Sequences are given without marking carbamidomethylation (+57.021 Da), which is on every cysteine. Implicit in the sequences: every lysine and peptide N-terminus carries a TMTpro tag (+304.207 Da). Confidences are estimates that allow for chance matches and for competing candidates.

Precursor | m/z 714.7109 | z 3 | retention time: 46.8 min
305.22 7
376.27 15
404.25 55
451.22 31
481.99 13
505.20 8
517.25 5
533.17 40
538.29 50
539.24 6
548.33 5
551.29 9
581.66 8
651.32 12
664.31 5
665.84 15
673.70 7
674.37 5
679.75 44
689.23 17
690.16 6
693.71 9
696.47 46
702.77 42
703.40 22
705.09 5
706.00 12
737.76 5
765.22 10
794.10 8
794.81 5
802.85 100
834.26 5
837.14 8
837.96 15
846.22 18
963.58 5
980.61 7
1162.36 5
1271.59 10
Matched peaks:
451.22 y1 +K
538.29 y2 +S
651.32 y3 +L
765.22 y4 +N
980.61 y6 +NT
376.27 b1 +A
505.20 b2 +E
834.26 b5 +EAE
1162.36 b8 +EQA
689.23 b10²⁺ +NT
802.85 b12²⁺ +NL
846.22 b13²⁺ +S
517.25 y7-H2O²⁺
539.24 y2 13C
Plausible peptides:
1. AEEAEEQANTNLSK - 99%
Mods: only the fixed ones | Matched intensity: 41% | Observed mass: 2141.111 Da | Specificity: one end was not made by the enzyme

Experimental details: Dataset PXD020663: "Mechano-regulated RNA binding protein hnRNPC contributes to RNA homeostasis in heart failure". The sample derives from Homo sapiens. The study asks how extracellular matrix remodelling in heart failure changes the RNA-binding protein hnRNPC, its localisation to the sarcomeric Z-disk, and alternative splicing. The proteomics part uses hnRNPC immunoprecipitation and TMT-labelled quantitative proteomics. Enzymatic digestion was performed using trypsin. Instrument: Orbitrap Fusion Lumos (fragmentation by CID). Fragment masses are of low resolution, good to about 0.5 m/z.